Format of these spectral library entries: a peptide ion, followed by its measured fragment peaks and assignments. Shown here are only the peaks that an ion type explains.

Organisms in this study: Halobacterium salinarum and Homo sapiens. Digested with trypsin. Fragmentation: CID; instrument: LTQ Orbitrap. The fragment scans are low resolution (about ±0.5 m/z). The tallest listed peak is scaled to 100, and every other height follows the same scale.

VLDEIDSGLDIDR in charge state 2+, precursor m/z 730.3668
890.3 / 100 [y8]; 518.2 / 49 [y4]; 775.4 / 43 [y7]; 688.2 / 37 [y6];
1247.5 / 34 [y11]; 1003.4 / 32 [y9]; 891.4 / 24 [y8+i]; 570.1 / 22 [b5];
942.2 / 21 [b9]; 685.1 / 18 [b6]; 1248.5 / 18 [y11+i]; 290.0 / 15 [y2];
721.2 / 15 [precursor-H2O²⁺]; 457.0 / 15 [b4]; 1170.2 / 14 [b11]; 631.3 / 14 [y5];
1132.5 / 11 [y10]; 403.2 / 11 [y3]; 772.2 / 11 [b7]; 1004.4 / 11 [y9+i];
1057.2 / 10 [b10]; 776.4 / 10 [y7+i]; 829.2 / 9 [b8]; 552.1 / 8 [b5-H2O];
689.4 / 8 [y6+i]; 872.3 / 7 [y8-H2O]; 686.1 / 7 [b6+i]; 1171.1 / 7 [b11+i];
542.2 / 7 [a5]; 1285.4 / 6 [b12]; 328.0 / 5 [b3]; 754.1 / 5 [b7-H2O];
1133.4 / 4 [y10+i]; 1058.2 / 4 [b10+i]; 624.2 / 4 [y11²⁺]; 632.2 / 4 [y5+i];
773.3 / 3 [b7+i]; 613.2 / 3 [y5-H2O]; 500.3 / 3 [y4-H2O]; 1152.3 / 3 [b11-H2O];
680.7 / 3 [y12²⁺]; 1286.4 / 3 [b12+i]; 439.0 / 3 [b4-H2O]; 811.2 / 3 [b8-H2O]
Assignment confidence: near certain

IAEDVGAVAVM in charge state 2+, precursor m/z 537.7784
925.2 / 100 [b10]; 528.1 / 92 [b5]; 755.2 / 83 [b8]; 656.1 / 42 [b7];
547.2 / 37 [y6]; 826.2 / 35 [b9]; 419.1 / 23 [y4]; 320.0 / 17 [y3];
249.0 / 7 [y2]; 585.2 / 6 [b6]; 510.1 / 6 [b5-H2O]; 646.2 / 3 [y7];
737.2 / 2 [b8-H2O]; 907.3 / 2 [b10-H2O]
Assignment confidence: near certain

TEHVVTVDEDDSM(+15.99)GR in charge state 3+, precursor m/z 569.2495
696.2 / 100 [y6]; 581.2 / 65 [y5]; 466.1 / 62 [y4]; 766.3 / 55 [b7 or b14²⁺];
620.6 / 53 [b11²⁺ or y11²⁺]; 470.6 / 48 [y8²⁺]; 697.2 / 39 [y6+i]; 496.9 / 37 [b9-H2O²⁺];
825.1 / 36 [y7]; 441.1 / 32 [b8²⁺]; 505.8 / 31 [b9²⁺]; 881.2 / 30 [b8];
554.3 / 30 [b10-H2O²⁺]; 667.2 / 26 [b6]; 748.3 / 26 [b7-H2O]; 379.1 / 24 [y3];
940.3 / 23 [y8]; 232.1 / 20 [y2]; 882.2 / 18 [b8+i]; 582.2 / 17 [y5+i];
738.5 / 16 [y13²⁺]; 1010.4 / 16 [b9]; 413.1 / 15 [y7²⁺]; 383.6 / 15 [b7²⁺];
737.7 / 14 [b13²⁺]; 664.4 / 13 [b12²⁺]; 348.6 / 12 [y6²⁺]
Assignment confidence: near certain